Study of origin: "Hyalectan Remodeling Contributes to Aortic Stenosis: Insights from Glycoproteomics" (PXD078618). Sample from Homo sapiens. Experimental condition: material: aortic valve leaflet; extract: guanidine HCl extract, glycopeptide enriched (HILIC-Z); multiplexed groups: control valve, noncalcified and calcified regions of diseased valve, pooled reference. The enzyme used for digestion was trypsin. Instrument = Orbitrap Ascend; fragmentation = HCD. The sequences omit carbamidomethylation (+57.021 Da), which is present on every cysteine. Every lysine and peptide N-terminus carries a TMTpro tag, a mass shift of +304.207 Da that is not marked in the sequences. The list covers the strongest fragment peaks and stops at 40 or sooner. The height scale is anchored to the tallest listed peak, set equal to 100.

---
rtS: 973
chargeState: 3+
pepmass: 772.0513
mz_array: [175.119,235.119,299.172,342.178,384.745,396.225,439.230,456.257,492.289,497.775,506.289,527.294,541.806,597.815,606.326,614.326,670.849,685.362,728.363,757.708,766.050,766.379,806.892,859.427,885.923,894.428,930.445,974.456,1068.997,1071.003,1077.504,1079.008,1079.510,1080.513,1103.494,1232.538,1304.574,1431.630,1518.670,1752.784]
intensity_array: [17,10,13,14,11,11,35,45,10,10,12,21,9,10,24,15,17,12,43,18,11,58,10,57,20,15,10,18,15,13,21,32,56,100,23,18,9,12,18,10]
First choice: RTPHSGAAEEDSSASAPPSR
Confidence: 0.99
Modifications: only the fixed ones
Chemical formula: C88[13C]7H153N29[15N]2O36
Precursor mass error: +2.2 ppm
Share of listed intensity explained: 63%
Protein: Fibronectin type III domain-containing protein 1 (FNDC1, Q4ZHG4)
Residues the ladder does not order: R1-T2, P3-H4, G6-A7, P17-S19
Interpreted peaks:
- 175.119: y1
- 456.257: y4
- 527.294: y5
- 614.326: y6
- 685.362: y7
- 859.427: y9
- 974.456: y10
- 1103.494: y11
- 1232.538: y12
- 1431.630: y15
- 1518.670: y16
- 1752.784: y18
- 506.289: b7^2
- 541.806: b8^2
- 606.326: b9^2
- 670.849: b10^2
- 728.363: b11^2
- 894.428: b15^2
- 342.178: y3-NH3
- 439.230: y4-NH3
- 497.775: b7-NH3^2
- 597.815: b9-NH3^2
- 885.923: b15-NH3^2
- 766.050: precursor-H2O^3
- 766.379: precursor-NH3^3
- 235.119: int PH